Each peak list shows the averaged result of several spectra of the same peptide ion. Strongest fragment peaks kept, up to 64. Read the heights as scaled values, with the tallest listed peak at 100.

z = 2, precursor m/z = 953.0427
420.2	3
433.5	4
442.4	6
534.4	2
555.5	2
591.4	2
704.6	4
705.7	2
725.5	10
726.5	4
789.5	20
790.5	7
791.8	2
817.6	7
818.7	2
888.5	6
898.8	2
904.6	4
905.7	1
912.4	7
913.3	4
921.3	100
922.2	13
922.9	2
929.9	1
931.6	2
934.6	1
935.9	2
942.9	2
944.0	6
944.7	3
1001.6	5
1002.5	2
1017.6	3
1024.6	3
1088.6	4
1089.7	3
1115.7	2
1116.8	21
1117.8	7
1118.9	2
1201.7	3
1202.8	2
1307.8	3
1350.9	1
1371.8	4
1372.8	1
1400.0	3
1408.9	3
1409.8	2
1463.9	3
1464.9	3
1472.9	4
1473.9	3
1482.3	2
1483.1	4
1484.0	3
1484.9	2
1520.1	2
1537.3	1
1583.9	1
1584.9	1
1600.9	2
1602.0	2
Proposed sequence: [iTRAQ8plex]-QTGLIAIDSM[Oxidation]IPIGR
Estimated probability: 99%
Chemical formula: C76[13C]7H145N22[15N]O25S | Calculated mass: 1904.0708 Da | From protein: ATP synthase subunit alpha, chloroplastic (atpA, P56757) | Location: 148-162 | Protein's organism: Arabidopsis thaliana | Order not shown by the fragments: S9-M10, P12-R15
Fragment annotation:
b_1	433.5
y_4	442.4
b_2	534.4
y_5	555.5
b_3	591.4
b_4	704.6
b_4 iso1	705.7
y_7	789.5
y_7 iso1	790.5
b_5	817.6
b_5 iso1	818.7
b_6	888.5
y_8	904.6
y_8 iso1	905.7
b_7	1001.6
b_7 iso1	1002.5
y_9	1017.6
y_10	1088.6
y_10 iso1	1089.7
b_8	1116.8
b_8 iso1	1117.8
y_11	1201.7
y_11 iso1	1202.8
y_13	1371.8
y_13 iso1	1372.8
b_11	1463.9
b_11 iso1	1464.9
y_14	1472.9
y_14 iso1	1473.9

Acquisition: Taxon: Arabidopsis thaliana. Ion dissociation was performed by CID. Low-resolution MS/MS; allow 0.5 m/z on fragment masses.